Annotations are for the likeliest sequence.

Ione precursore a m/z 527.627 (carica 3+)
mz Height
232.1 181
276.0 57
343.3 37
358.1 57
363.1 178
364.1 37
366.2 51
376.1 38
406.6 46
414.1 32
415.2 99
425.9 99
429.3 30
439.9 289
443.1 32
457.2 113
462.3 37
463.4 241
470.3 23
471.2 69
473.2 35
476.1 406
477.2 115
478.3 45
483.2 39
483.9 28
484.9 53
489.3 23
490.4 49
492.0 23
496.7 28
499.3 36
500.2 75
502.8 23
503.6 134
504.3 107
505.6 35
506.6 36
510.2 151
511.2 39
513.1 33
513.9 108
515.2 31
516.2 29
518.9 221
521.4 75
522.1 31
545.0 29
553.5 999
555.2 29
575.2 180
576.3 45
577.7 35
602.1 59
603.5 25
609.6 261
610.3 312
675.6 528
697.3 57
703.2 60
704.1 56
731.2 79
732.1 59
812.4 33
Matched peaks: 232.1 (y2 +GR) | 363.1 (y3 +M) | 476.1 (y4 +I) | 575.2 (y5 +V) | 425.9 (y7 2+ +FQ) | 602.1 (b4) | 731.2 (b5 +E) | 439.9 (b6 2+ +F) | 503.6 (b7 2+ +Q) | 553.5 (b8 2+ +V) | 610.3 (b9 2+ +I) | 675.6 (b10 2+ +M) | 364.1 (y3 isotope) | 477.2 (y4 isotope) | 576.3 (y5 isotope)
What it could be:
- [+229.1629]-STLAEFQVIMGR (confidence 99%)
Mods: a TMT 6/10/11-plex tag on the N-terminus
Elemental formula: C67[13C]4H118N17[15N]O20S
Monoisotopic mass: 1579.8595 Da
Share of listed intensity explained: 55%
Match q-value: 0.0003
Protein match: TRPM8 channel-associated factor 1 (Tcaf1, Q8BNE1)
Location: 416-427
Taxon: Mus musculus
Measured neutral mass: 1579.859 Da

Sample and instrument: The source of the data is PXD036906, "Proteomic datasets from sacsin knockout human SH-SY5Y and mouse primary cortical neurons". Sample organism: Mus musculus. Proteins were proteolysed with trypsin. Dissociation method: CID. Fragment tolerance: 0.5 m/z.